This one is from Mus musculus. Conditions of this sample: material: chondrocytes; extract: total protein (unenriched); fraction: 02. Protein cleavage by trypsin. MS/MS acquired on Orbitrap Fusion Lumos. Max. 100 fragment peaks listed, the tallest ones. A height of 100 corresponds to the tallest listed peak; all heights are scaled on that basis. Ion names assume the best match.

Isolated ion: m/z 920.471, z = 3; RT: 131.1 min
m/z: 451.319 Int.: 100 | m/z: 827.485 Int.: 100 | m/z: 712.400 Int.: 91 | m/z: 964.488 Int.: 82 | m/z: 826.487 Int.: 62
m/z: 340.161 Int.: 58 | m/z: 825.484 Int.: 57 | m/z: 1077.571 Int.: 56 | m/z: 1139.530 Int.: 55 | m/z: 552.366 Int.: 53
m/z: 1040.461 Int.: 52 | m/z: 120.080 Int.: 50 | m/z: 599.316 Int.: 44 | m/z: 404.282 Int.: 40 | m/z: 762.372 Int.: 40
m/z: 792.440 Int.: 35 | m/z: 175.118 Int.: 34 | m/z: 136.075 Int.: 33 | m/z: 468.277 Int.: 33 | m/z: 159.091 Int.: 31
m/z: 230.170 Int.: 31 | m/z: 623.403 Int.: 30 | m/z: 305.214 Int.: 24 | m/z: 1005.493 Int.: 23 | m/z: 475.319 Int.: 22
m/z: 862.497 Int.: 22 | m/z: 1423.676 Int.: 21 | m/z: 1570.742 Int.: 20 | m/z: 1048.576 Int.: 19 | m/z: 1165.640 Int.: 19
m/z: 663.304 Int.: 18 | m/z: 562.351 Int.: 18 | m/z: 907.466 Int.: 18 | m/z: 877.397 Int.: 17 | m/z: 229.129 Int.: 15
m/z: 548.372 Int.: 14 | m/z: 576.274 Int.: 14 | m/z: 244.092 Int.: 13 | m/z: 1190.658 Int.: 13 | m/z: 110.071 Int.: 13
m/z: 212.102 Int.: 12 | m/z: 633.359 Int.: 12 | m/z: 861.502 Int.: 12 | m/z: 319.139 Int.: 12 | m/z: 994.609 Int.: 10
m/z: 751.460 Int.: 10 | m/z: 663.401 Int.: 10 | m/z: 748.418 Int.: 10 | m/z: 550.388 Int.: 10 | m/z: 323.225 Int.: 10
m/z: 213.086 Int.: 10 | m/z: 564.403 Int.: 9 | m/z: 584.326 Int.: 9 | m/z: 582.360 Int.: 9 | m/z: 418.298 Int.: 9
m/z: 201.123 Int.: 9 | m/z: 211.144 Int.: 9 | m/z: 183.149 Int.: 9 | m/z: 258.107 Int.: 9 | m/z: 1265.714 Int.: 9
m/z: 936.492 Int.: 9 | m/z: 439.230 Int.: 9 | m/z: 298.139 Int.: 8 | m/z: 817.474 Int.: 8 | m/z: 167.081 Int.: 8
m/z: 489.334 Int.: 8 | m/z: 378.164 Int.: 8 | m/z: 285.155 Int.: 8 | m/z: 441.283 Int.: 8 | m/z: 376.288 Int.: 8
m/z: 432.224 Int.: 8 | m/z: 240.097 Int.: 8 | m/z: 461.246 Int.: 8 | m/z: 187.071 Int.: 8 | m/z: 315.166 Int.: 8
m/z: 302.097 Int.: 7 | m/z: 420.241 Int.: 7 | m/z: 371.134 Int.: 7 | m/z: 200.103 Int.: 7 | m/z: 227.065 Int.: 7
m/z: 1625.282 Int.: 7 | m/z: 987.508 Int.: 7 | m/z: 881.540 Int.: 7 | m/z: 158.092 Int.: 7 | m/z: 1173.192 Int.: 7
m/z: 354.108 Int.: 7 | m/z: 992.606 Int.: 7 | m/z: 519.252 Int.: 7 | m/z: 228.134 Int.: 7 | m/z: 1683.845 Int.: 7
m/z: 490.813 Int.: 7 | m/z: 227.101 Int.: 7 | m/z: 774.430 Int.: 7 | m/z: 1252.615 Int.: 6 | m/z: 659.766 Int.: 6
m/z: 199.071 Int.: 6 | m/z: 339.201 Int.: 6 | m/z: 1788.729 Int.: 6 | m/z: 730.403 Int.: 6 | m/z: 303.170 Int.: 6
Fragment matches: y1 +R = 175.118, y5 = 519.252, y6 +G = 576.274, y7 +S = 663.304, y8 +V = 762.372, y9 +D = 877.397, y10 +Y = 1040.461, y11 +V = 1139.530, y12 +I = 1252.615, y14 +GN = 1423.676, y15 +F = 1570.742, b1 +[+304.2071]-V = 404.282, b2 +A = 475.319, b3 +S = 562.351, b4 +T = 663.401, b5 +E = 792.440, y1-NH3 = 158.092, b5-H2O = 774.430, a1 = 376.288, GAA internal = 200.103, NGI internal = 285.155, VSGA internal = 315.166, FGN internal = 319.139, VYD internal = 378.164, IFGN internal = 432.224, imm. F = 120.080, imm. Y = 136.075, tag ion = 305.214
Interpretation: [+304.2071]-VASTENGIIFGNIVYDVSGAASDR
Match confidence: 90%
Calculated monoisotopic mass: 2758.4098 Da; Backbone bonds with an ion: 16 of 23; Source protein: Coatomer subunit beta (Copb1, Q9JIF7); Species: Mus musculus; Residues whose order the peaks leave open: N6-I9, G11-N12, A20-D23